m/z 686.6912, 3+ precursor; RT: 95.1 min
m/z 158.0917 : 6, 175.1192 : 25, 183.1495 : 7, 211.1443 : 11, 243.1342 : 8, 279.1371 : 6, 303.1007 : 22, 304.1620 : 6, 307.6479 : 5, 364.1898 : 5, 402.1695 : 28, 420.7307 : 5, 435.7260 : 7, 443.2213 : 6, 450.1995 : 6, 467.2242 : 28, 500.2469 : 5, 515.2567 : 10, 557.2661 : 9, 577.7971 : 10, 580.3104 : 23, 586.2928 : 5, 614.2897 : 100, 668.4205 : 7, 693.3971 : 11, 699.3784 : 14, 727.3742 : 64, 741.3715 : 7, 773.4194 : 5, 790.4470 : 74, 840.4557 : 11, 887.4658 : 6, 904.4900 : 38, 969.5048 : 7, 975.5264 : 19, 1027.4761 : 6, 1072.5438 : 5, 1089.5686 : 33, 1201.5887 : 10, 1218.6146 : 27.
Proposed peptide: (me2)-VGGGGSGGGLLENANPLIYER [0.90]
Formula: C89H144N26O30
Calculated monoisotopic mass: 2057.0542 Da
Cleavages seen: 15 of 20
From protein: Cytosolic iron-sulfur assembly component 2B (Ciao2b, Q9D187)
Residues: 2-22
Interpreted peaks:
m/z 158.0917 : 6 <y1-17>, 175.1192 : 25 <y1>, 183.1495 : 7 <internal PL-28>, 211.1443 : 11 <internal PL>, 243.1342 : 8 <internal LE>, 279.1371 : 6 <unassigned>, 303.1007 : 22 <unassigned>, 304.1620 : 6 <y2>, 307.6479 : 5 <unassigned>, 364.1898 : 5 <unassigned>, 402.1695 : 28 <unassigned>, 420.7307 : 5 <unassigned>, 435.7260 : 7 <unassigned>, 443.2213 : 6 <b6>, 450.1995 : 6 <y3-17>, 467.2242 : 28 <y3>, 500.2469 : 5 <b7>, 515.2567 : 10 <unassigned>, 557.2661 : 9 <b8>, 577.7971 : 10 <unassigned>, 580.3104 : 23 <y4>, 586.2928 : 5 <a9>, 614.2897 : 100 <b9>, 668.4205 : 7 <unassigned>, 693.3971 : 11 <y5>, 699.3784 : 14 <a10>, 727.3742 : 64 <b10>, 741.3715 : 7 <unassigned>, 773.4194 : 5 <y6-17>, 790.4470 : 74 <y6>, 840.4557 : 11 <b11>, 887.4658 : 6 <y7-17>, 904.4900 : 38 <y7>, 969.5048 : 7 <b12>, 975.5264 : 19 <y8>, 1027.4761 : 6 <unassigned>, 1072.5438 : 5 <y9-17>, 1089.5686 : 33 <y9>, 1201.5887 : 10 <y10-17>, 1218.6146 : 27 <y10>.

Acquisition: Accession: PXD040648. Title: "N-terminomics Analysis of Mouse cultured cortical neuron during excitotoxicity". Source organism: Mus musculus. The sample: strain: C57BL/6; material: primary cortical neurons (embryonic, 7 days in vitro); medium: neurobasal medium with B27; extract: N-terminal peptide enrichment (TAILS); fraction: fraction 1. Enzymatic digestion was performed using trypsin. For these measurements the instrument was LTQ Orbitrap and fragmentation was done by HCD.